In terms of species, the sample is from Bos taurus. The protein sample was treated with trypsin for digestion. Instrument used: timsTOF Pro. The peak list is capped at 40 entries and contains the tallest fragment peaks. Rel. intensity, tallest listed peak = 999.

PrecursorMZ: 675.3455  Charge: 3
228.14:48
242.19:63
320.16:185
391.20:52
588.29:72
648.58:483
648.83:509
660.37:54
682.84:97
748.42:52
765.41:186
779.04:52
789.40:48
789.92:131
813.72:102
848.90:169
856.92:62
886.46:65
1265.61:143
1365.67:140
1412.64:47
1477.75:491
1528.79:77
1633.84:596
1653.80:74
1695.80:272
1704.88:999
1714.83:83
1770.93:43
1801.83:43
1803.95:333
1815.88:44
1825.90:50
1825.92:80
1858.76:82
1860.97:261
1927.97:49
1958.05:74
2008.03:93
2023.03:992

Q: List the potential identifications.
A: {"YGVAGVLVYTDPKDINDGK": "confident"}

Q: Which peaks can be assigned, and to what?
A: [(228.14, "internal IN"), (320.16, "b3"), (391.20, "b4"), (660.37, "b7"), (682.84, "y12(2+)"), (886.46, "y8"), (1265.61, "y11"), (1477.75, "y13"), (1633.84, "y15"), (1704.88, "y16"), (1803.95, "y17"), (1860.97, "y18")]